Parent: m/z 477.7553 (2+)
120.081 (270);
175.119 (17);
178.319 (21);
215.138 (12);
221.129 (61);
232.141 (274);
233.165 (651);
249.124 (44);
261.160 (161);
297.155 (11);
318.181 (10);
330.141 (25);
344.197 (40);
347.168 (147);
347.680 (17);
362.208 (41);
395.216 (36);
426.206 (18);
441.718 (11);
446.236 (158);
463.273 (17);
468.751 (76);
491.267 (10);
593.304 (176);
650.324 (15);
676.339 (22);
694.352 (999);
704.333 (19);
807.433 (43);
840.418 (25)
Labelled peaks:
* 694.352 = y6
* 233.165 = a2
* 232.141 = y2
* 120.081 = imm. F
* 593.304 = y5
* 261.160 = b2
* 446.236 = y4
* 347.168 = y3
* 468.751 = p-H2O^2
* 221.129 = internal-TF-CO
* 249.124 = internal-TF
* 807.433 = y7
* 362.208 = b3
* 344.197 = b3-H2O
* 395.216 = y7-H2O^2
* 330.141 = y3-NH3
* 676.339 = y6-H2O
* 175.119 = y1
* 347.680 = y6^2
* 215.138 = internal-IT
* 297.155 = y5^2
* 491.267 = b4-H2O
Putative peptide: FITFVN(deam)GR
ID confidence: confident, 99%
Mods: deamidation on N6 | Calculated mass: 953.4971 Da | Precursor error: -1.1 ppm | Bonds covered: 7 of 7 | Observed mass: 953.496 Da | Order not shown by the fragments: none

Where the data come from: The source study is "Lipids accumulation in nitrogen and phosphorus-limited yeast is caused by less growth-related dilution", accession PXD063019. Species listed for the study: Yarrowia lipolytica and Rhodotorula toruloides. Recorded for this sample: strain: IFO0880; material: cells; method: label-free data-dependent acquisition, Orbitrap Fusion Lumos. Proteolytic enzyme: trypsin. Precursor fragmentation: HCD.